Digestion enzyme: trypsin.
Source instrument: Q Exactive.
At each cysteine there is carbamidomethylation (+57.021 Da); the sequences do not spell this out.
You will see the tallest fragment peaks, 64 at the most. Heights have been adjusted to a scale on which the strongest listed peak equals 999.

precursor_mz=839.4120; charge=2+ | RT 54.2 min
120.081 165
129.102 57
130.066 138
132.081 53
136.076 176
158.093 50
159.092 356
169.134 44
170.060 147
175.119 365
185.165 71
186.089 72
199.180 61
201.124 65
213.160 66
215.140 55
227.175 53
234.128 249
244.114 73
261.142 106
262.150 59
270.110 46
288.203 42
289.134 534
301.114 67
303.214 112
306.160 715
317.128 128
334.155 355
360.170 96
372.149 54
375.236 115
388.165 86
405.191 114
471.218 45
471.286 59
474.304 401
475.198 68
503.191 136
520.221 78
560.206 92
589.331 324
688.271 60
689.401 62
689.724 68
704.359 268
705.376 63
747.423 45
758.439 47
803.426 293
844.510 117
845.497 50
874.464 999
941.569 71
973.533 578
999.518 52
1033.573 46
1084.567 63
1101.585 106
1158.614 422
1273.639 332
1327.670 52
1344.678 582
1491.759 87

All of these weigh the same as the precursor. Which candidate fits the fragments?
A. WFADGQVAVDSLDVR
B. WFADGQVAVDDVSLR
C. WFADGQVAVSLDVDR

Answer: B
Matched fragment ions of the b and y series: 14 for A, 17 for B and 13 for C.

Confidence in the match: 0.99
Peak labels: y1 (175.119), y2 (288.203), y3 (375.236), y4 (474.304), y5 (589.331), y6 (704.359), y7 (803.426), y8 (874.464), y9 (973.533), y10 (1101.585), y11 (1158.614), y12 (1273.639), y13 (1344.678), y14 (1491.759), b2 (334.155), b3 (405.191), b4 (520.221), y1-NH3 (158.093), y10-NH3 (1084.567), b6-NH3 (688.271), a2 (306.160), internal GQ (186.089), internal SL (201.124), internal DGQ (301.114), internal ADGQ (372.149), imm. F (120.081), imm. W (159.092)